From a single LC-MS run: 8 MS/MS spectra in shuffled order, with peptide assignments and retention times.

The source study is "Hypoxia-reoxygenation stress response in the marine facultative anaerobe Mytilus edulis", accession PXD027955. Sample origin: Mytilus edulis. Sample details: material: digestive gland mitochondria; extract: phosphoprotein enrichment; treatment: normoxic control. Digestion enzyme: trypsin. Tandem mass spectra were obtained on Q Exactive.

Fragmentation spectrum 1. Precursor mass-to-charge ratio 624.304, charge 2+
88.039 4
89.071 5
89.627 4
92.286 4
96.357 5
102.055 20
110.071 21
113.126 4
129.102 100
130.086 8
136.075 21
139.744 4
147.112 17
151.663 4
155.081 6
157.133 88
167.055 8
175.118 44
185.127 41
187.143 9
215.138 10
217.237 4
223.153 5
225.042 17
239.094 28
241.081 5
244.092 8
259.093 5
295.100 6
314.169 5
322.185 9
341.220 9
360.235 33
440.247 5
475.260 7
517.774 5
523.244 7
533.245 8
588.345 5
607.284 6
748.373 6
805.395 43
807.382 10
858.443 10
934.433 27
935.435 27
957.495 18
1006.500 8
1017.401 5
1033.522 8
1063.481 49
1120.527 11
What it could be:
  AIEEGC(+57.02)LDGKR (0.99)
Peak labels:
88.039 4 imm D
89.071 5 n/a
89.627 4 n/a
92.286 4 n/a
96.357 5 n/a
102.055 20 imm E
110.071 21 n/a
113.126 4 n/a
129.102 100 n/a
130.086 8 n/a
136.075 21 n/a
139.744 4 n/a
147.112 17 n/a
151.663 4 n/a
155.081 6 n/a
157.133 88 a2
167.055 8 n/a
175.118 44 y1
185.127 41 b2
187.143 9 n/a
215.138 10 n/a
217.237 4 n/a
223.153 5 n/a
225.042 17 n/a
239.094 28 n/a
241.081 5 internal-EE-H2O
244.092 8 n/a
259.093 5 internal-EE
295.100 6 n/a
314.169 5 b3
322.185 9 n/a
341.220 9 n/a
360.235 33 y3
440.247 5 n/a
475.260 7 y4
517.774 5 n/a
523.244 7 n/a
533.245 8 n/a
588.345 5 y5
607.284 6 n/a
748.373 6 y6
805.395 43 y7
807.382 10 n/a
858.443 10 n/a
934.433 27 y8
935.435 27 y8 13C
957.495 18 n/a
1006.500 8 n/a
1017.401 5 n/a
1033.522 8 n/a
1063.481 49 y9
1120.527 11 n/a
Eluted at 30.8 min

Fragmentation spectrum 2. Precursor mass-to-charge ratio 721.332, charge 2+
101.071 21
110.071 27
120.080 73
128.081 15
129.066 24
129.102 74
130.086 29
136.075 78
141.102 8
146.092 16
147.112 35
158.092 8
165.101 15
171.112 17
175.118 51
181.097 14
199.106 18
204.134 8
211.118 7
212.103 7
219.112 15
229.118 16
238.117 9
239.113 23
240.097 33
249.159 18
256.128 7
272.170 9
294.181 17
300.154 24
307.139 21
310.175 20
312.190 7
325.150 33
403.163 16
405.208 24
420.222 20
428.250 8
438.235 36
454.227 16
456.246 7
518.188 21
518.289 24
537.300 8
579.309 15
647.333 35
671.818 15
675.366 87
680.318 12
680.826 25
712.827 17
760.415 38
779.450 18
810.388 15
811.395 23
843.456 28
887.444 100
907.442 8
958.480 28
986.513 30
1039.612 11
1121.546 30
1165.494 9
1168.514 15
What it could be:
  QQYDM(+15.99)IELTER (0.99)
Peak labels:
101.071 21 a1
110.071 27 n/a
120.080 73 n/a
128.081 15 n/a
129.066 24 n/a
129.102 74 n/a
130.086 29 n/a
136.075 78 imm Y
141.102 8 n/a
146.092 16 n/a
147.112 35 n/a
158.092 8 y1-NH3
165.101 15 n/a
171.112 17 n/a
175.118 51 y1
181.097 14 n/a
199.106 18 n/a
204.134 8 n/a
211.118 7 n/a
212.103 7 n/a
219.112 15 n/a
229.118 16 n/a
238.117 9 n/a
239.113 23 b2-H2O
240.097 33 b2-NH3
249.159 18 n/a
256.128 7 n/a
272.170 9 n/a
294.181 17 n/a
300.154 24 n/a
307.139 21 n/a
310.175 20 n/a
312.190 7 n/a
325.150 33 n/a
403.163 16 b3-NH3
405.208 24 y3
420.222 20 n/a
428.250 8 n/a
438.235 36 n/a
454.227 16 y7²⁺
456.246 7 n/a
518.188 21 b4-NH3
518.289 24 y4
537.300 8 n/a
579.309 15 n/a
647.333 35 y5
671.818 15 n/a
675.366 87 n/a
680.318 12 n/a
680.826 25 n/a
712.827 17 p-NH3²⁺
760.415 38 y6
779.450 18 n/a
810.388 15 n/a
811.395 23 n/a
843.456 28 y7-CH4SO
887.444 100 n/a
907.442 8 y7
958.480 28 y8-CH4SO
986.513 30 n/a
1039.612 11 n/a
1121.546 30 y9-CH4SO
1165.494 9 n/a
1168.514 15 y9-NH3
Eluted at 69.6 min

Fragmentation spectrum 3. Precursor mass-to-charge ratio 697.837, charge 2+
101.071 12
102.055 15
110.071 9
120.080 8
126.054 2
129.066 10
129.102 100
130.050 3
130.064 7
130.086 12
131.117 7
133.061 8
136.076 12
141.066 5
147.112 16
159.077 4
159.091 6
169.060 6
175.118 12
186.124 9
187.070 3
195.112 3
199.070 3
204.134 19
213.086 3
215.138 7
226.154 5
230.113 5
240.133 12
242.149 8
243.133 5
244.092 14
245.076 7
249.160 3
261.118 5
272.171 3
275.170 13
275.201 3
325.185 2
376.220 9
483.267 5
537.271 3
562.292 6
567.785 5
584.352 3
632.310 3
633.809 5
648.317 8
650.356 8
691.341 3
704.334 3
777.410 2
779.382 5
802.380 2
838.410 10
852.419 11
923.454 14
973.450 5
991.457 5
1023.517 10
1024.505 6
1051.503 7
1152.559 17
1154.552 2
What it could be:
  GADQGKFEWTAGK (0.99)
Peak labels:
101.071 12 a2
102.055 15 imm E
110.071 9 n/a
120.080 8 imm F
126.054 2 n/a
129.066 10 b2
129.102 100 y1-H2O
130.050 3 n/a
130.064 7 n/a
130.086 12 y1-NH3
131.117 7 n/a
133.061 8 n/a
136.076 12 n/a
141.066 5 n/a
147.112 16 y1
159.077 4 n/a
159.091 6 imm W
169.060 6 n/a
175.118 12 n/a
186.124 9 y2-H2O
187.070 3 n/a
195.112 3 n/a
199.070 3 n/a
204.134 19 y2
213.086 3 n/a
215.138 7 n/a
226.154 5 n/a
230.113 5 internal-TAG
240.133 12 n/a
242.149 8 n/a
243.133 5 n/a
244.092 14 b3
245.076 7 n/a
249.160 3 n/a
261.118 5 n/a
272.171 3 n/a
275.170 13 y3
275.201 3 n/a
325.185 2 n/a
376.220 9 y4
483.267 5 n/a
537.271 3 n/a
562.292 6 y5
567.785 5 y10-NH3²⁺
584.352 3 n/a
632.310 3 n/a
633.809 5 y11²⁺
648.317 8 n/a
650.356 8 n/a
691.341 3 y6
704.334 3 b7
777.410 2 n/a
779.382 5 n/a
802.380 2 n/a
838.410 10 y7
852.419 11 n/a
923.454 14 n/a
973.450 5 n/a
991.457 5 n/a
1023.517 10 y9
1024.505 6 n/a
1051.503 7 n/a
1152.559 17 n/a
1154.552 2 n/a
Eluted at 55.7 min

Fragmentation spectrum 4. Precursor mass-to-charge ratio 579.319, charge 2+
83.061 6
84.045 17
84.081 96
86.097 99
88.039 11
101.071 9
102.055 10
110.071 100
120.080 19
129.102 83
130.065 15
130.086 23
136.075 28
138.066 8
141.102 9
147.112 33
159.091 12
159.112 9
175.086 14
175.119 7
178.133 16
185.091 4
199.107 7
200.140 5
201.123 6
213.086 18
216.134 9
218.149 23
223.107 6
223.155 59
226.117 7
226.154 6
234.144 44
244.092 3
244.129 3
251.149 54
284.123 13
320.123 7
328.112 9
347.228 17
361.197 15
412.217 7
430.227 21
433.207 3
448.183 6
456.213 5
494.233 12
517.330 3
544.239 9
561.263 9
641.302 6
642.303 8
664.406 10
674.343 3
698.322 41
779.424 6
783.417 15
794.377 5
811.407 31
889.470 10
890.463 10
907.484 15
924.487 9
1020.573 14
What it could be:
  HLQDFGILSK (0.99)
Peak labels:
83.061 6 n/a
84.045 17 imm Q-NH3
84.081 96 imm K-NH3
86.097 99 imm L/I
88.039 11 imm D
101.071 9 imm Q
102.055 10 n/a
110.071 100 imm H
120.080 19 imm F
129.102 83 y1-H2O
130.065 15 n/a
130.086 23 y1-NH3
136.075 28 n/a
138.066 8 n/a
141.102 9 n/a
147.112 33 y1
159.091 12 n/a
159.112 9 n/a
175.086 14 n/a
175.119 7 n/a
178.133 16 n/a
185.091 4 n/a
199.107 7 n/a
200.140 5 n/a
201.123 6 internal-LS
213.086 18 n/a
216.134 9 y2-H2O
218.149 23 n/a
223.107 6 n/a
223.155 59 a2
226.117 7 n/a
226.154 6 n/a
234.144 44 y2
244.092 3 internal-QD
244.129 3 n/a
251.149 54 b2
284.123 13 n/a
320.123 7 internal-DFG
328.112 9 n/a
347.228 17 y3
361.197 15 b3-H2O
412.217 7 n/a
430.227 21 n/a
433.207 3 internal-DFGI
448.183 6 internal-QDFG
456.213 5 n/a
494.233 12 b4
517.330 3 y5
544.239 9 n/a
561.263 9 n/a
641.302 6 b5
642.303 8 n/a
664.406 10 y6
674.343 3 n/a
698.322 41 b6
779.424 6 y7
783.417 15 a7
794.377 5 b7-NH3
811.407 31 b7
889.470 10 y8-H2O
890.463 10 y8-NH3
907.484 15 y8
924.487 9 b8
1020.573 14 y9
Eluted at 73.7 min

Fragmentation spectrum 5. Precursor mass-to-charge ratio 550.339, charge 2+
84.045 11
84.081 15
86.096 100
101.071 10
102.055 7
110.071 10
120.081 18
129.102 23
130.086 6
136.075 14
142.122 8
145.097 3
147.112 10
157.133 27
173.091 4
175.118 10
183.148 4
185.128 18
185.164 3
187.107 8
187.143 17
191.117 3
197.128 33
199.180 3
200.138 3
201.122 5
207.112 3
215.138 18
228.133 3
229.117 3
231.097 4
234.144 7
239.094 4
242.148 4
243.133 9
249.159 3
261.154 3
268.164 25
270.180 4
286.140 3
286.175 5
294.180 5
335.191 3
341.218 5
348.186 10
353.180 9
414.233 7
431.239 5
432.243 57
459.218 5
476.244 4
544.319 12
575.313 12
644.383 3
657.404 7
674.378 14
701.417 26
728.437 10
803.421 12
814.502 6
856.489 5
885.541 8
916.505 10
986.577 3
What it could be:
  ITAIGVIPTSK (0.99)
Peak labels:
84.045 11 n/a
84.081 15 imm K-NH3
86.096 100 imm L/I
101.071 10 n/a
102.055 7 n/a
110.071 10 n/a
120.081 18 n/a
129.102 23 y1-H2O
130.086 6 y1-NH3
136.075 14 n/a
142.122 8 n/a
145.097 3 internal-TA-CO
147.112 10 y1
157.133 27 internal-AI-CO
173.091 4 internal-TA
175.118 10 n/a
183.148 4 n/a
185.128 18 internal-AI
185.164 3 n/a
187.107 8 n/a
187.143 17 a2
191.117 3 n/a
197.128 33 b2-H2O
199.180 3 n/a
200.138 3 n/a
201.122 5 n/a
207.112 3 n/a
215.138 18 b2
228.133 3 n/a
229.117 3 n/a
231.097 4 n/a
234.144 7 y2
239.094 4 n/a
242.148 4 internal-AIG
243.133 9 n/a
249.159 3 n/a
261.154 3 n/a
268.164 25 b3-H2O
270.180 4 internal-IGV
286.140 3 internal-PTS
286.175 5 b3
294.180 5 n/a
335.191 3 y3
341.218 5 internal-AIGV
348.186 10 n/a
353.180 9 n/a
414.233 7 y4-H2O
431.239 5 n/a
432.243 57 y4
459.218 5 n/a
476.244 4 n/a
544.319 12 n/a
575.313 12 n/a
644.383 3 n/a
657.404 7 n/a
674.378 14 n/a
701.417 26 y7
728.437 10 n/a
803.421 12 n/a
814.502 6 y8
856.489 5 n/a
885.541 8 y9
916.505 10 n/a
986.577 3 y10
Eluted at 69.6 min

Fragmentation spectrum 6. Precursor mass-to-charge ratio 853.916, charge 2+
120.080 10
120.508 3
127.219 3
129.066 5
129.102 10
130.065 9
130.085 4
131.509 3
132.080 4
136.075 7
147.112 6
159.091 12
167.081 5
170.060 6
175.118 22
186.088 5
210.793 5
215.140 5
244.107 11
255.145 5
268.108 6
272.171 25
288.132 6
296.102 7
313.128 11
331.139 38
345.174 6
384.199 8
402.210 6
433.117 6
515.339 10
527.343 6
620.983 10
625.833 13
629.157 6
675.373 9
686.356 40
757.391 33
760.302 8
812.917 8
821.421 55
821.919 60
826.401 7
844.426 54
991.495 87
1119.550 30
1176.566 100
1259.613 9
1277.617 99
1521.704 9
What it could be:
  WGSVTGQFSAGTQQPR (0.99)
Peak labels:
120.080 10 imm F
120.508 3 n/a
127.219 3 n/a
129.066 5 internal-AG
129.102 10 n/a
130.065 9 n/a
130.085 4 n/a
131.509 3 n/a
132.080 4 n/a
136.075 7 n/a
147.112 6 n/a
159.091 12 imm W
167.081 5 n/a
170.060 6 n/a
175.118 22 y1
186.088 5 internal-GQ
210.793 5 n/a
215.140 5 n/a
244.107 11 b2
255.145 5 y2-NH3
268.108 6 n/a
272.171 25 y2
288.132 6 n/a
296.102 7 n/a
313.128 11 b3-H2O
331.139 38 b3
345.174 6 internal-GSVT
384.199 8 n/a
402.210 6 n/a
433.117 6 n/a
515.339 10 n/a
527.343 6 n/a
620.983 10 n/a
625.833 13 n/a
629.157 6 n/a
675.373 9 n/a
686.356 40 y6
757.391 33 y7
760.302 8 n/a
812.917 8 n/a
821.421 55 n/a
821.919 60 n/a
826.401 7 n/a
844.426 54 y8
991.495 87 y9
1119.550 30 y10
1176.566 100 y11
1259.613 9 y12-H2O
1277.617 99 y12
1521.704 9 n/a
Eluted at 69.1 min

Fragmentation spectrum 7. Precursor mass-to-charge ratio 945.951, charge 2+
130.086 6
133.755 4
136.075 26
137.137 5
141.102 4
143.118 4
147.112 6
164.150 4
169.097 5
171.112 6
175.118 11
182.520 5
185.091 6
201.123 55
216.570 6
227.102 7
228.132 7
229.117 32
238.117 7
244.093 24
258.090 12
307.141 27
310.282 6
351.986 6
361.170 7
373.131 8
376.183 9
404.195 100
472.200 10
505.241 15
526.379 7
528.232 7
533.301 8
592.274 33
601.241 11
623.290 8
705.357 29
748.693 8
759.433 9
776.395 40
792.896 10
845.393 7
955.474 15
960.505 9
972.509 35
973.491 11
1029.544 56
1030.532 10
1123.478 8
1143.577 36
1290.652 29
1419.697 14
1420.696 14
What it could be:
  DLDQEFNGPVALSTPC(+57.02)K (0.99)
Peak labels:
130.086 6 y1-NH3
133.755 4 n/a
136.075 26 n/a
137.137 5 n/a
141.102 4 n/a
143.118 4 internal-VA-CO
147.112 6 y1
164.150 4 n/a
169.097 5 n/a
171.112 6 internal-VA
175.118 11 n/a
182.520 5 n/a
185.091 6 n/a
201.123 55 a2
216.570 6 n/a
227.102 7 n/a
228.132 7 n/a
229.117 32 b2
238.117 7 n/a
244.093 24 internal-DQ
258.090 12 internal-PC(+57.02)
307.141 27 y2
310.282 6 n/a
351.986 6 n/a
361.170 7 n/a
373.131 8 internal-DQE
376.183 9 n/a
404.195 100 y3
472.200 10 b4
505.241 15 y4
526.379 7 n/a
528.232 7 n/a
533.301 8 n/a
592.274 33 y5
601.241 11 b5
623.290 8 n/a
705.357 29 y6
748.693 8 n/a
759.433 9 n/a
776.395 40 y7
792.896 10 n/a
845.393 7 n/a
955.474 15 n/a
960.505 9 n/a
972.509 35 y9
973.491 11 n/a
1029.544 56 y10
1030.532 10 n/a
1123.478 8 n/a
1143.577 36 y11
1290.652 29 y12
1419.697 14 y13
1420.696 14 y13 13C
Eluted at 103.5 min

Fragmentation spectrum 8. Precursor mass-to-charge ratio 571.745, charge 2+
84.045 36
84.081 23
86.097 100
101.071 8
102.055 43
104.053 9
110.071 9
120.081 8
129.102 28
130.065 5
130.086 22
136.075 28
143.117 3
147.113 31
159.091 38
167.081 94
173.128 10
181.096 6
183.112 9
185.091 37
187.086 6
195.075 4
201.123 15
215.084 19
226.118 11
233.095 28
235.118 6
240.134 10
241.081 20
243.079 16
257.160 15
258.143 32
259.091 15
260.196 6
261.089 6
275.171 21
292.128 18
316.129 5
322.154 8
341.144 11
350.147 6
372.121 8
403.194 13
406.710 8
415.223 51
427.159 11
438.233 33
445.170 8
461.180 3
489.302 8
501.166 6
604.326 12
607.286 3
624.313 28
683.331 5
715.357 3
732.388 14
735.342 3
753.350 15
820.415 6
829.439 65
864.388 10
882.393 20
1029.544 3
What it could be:
  EMEEWYQK (0.99)
Peak labels:
84.045 36 imm E-H2O
84.081 23 imm K-NH3
86.097 100 n/a
101.071 8 imm Q
102.055 43 a1
104.053 9 imm M
110.071 9 n/a
120.081 8 n/a
129.102 28 y1-H2O
130.065 5 n/a
130.086 22 y1-NH3
136.075 28 imm Y
143.117 3 n/a
147.113 31 y1
159.091 38 imm W
167.081 94 n/a
173.128 10 n/a
181.096 6 n/a
183.112 9 n/a
185.091 37 n/a
187.086 6 n/a
195.075 4 n/a
201.123 15 n/a
215.084 19 n/a
226.118 11 n/a
233.095 28 a2
235.118 6 n/a
240.134 10 n/a
241.081 20 n/a
243.079 16 b2-H2O
257.160 15 y2-H2O
258.143 32 y2-NH3
259.091 15 n/a
260.196 6 n/a
261.089 6 b2
275.171 21 y2
292.128 18 n/a
316.129 5 n/a
322.154 8 n/a
341.144 11 n/a
350.147 6 n/a
372.121 8 b3-H2O
403.194 13 n/a
406.710 8 n/a
415.223 51 n/a
427.159 11 internal-EEW-H2O
438.233 33 y3
445.170 8 internal-EEW
461.180 3 n/a
489.302 8 n/a
501.166 6 b4-H2O
604.326 12 n/a
607.286 3 y4-NH3
624.313 28 y4
683.331 5 n/a
715.357 3 n/a
732.388 14 n/a
735.342 3 y5-H2O
753.350 15 y5
820.415 6 n/a
829.439 65 n/a
864.388 10 y6-H2O
882.393 20 y6
1029.544 3 n/a
Eluted at 67.3 min